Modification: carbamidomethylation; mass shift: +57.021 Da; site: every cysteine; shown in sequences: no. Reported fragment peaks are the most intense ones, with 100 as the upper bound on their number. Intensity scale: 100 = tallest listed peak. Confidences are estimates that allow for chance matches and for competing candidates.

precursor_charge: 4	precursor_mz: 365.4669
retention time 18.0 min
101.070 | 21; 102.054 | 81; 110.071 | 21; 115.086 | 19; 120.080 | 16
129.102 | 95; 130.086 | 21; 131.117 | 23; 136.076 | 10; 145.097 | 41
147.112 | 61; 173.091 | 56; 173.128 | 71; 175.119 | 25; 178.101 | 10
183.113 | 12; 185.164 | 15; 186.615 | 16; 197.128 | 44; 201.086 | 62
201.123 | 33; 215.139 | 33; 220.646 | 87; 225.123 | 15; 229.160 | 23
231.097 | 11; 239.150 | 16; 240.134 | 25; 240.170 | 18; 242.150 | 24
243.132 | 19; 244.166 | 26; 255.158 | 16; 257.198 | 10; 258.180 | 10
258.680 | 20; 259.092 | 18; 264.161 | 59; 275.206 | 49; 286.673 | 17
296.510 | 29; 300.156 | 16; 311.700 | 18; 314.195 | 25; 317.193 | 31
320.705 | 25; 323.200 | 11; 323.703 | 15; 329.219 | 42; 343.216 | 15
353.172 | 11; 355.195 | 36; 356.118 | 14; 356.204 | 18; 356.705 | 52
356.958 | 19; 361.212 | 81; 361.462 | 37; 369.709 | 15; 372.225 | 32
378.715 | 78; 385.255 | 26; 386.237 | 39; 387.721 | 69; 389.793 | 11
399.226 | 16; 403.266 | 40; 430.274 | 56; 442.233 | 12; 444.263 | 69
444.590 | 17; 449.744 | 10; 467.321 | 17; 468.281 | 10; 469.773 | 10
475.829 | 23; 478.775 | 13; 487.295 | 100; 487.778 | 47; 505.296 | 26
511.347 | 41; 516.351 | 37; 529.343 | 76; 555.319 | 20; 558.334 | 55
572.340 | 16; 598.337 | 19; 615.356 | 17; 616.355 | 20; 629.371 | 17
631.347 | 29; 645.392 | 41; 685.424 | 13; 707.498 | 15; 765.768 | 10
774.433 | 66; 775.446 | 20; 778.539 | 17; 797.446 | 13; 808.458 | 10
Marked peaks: imm Q (101.070) | imm E (102.054) | b2++ (129.102) | y1-NH3 (130.086) | y1 (147.112) | b3-NH3++ (178.101) | b3++ (186.615) | b2-NH3 (240.170) | b2 (257.198) | y2-NH3 (258.180) | y4++ (258.680) | y2 (275.206) | b5++ (286.673) | y7+++ (296.510) | y5-H2O++ (314.195) | y5++ (323.200) | b6++ (343.216) | b3-NH3 (355.195) | p-NH3++++ (361.212) | p-NH3++++ 13C (361.462) | b3 (372.225) | y6-H2O++ (378.715) | y3-H2O (385.255) | y3-NH3 (386.237) | y6++ (387.721) | b7-NH3++ (399.226) | y3 (403.266) | y7++ (444.263) | b4-NH3 (468.281) | y8-H2O++ (478.775) | y8++ (487.778) | y4 (516.351) | b5-NH3 (555.319) | b5 (572.340) | y5 (645.392) | b6 (685.424) | y6 (774.433) | b7-NH3 (797.446)
Candidate: KKDLSLEEIQKK
Conf.: very strong, 99%
Lower-ranked matches: nothing close
Mods: none; Chemical formula: C64H115N17O21; Stretches of unproven order: none

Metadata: The specimen is from Homo sapiens. Protein digestion was performed with trypsin. Fragmentation type: HCD.